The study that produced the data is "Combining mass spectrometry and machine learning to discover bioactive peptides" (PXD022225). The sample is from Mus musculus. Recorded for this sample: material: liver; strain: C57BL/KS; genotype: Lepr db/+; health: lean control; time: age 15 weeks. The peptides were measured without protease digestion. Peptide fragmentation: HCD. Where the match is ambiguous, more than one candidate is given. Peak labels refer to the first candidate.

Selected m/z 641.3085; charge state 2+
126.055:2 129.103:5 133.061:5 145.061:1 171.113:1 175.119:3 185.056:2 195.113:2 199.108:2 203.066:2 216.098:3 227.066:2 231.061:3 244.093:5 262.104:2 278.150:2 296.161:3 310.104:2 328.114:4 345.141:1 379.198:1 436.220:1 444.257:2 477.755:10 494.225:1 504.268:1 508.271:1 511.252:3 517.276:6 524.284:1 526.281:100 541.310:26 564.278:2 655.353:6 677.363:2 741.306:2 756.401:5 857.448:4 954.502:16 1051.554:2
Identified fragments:
- 171.113: int PT-CO
- 175.119: y1
- 195.113: int PP
- 199.108: int PT
- 203.066: a2
- 216.098: int TN
- 231.061: b2
- 278.150: int PPT-H2O
- 296.161: int PPT
- 310.104: b3-H2O
- 328.114: b3
- 444.257: y4
- 477.755: y9 2+
- 511.252: int PPTTN
- 517.276: y10-H2O 2+
- 524.284: y5-NH3
- 526.281: y10 2+
- 541.310: y5
- 655.353: y6
- 741.306: b7
- 756.401: y7
- 857.448: y8
- 954.502: y9
- 1051.554: y10
Leading candidate: DDPPTTNPPTAR
Probability: 99%
Other possibilities: none in contention
Modified residues: none | Molecular formula: C53H84N16O21 | Error: +2.1 ppm | Bond coverage: 8 of 11 | Protein match: NADH dehydrogenase [ubiquinone] 1 alpha subcomplex subunit 12 (Ndufa12, Q7TMF3) | Residues: 95-106 | Species: Mus musculus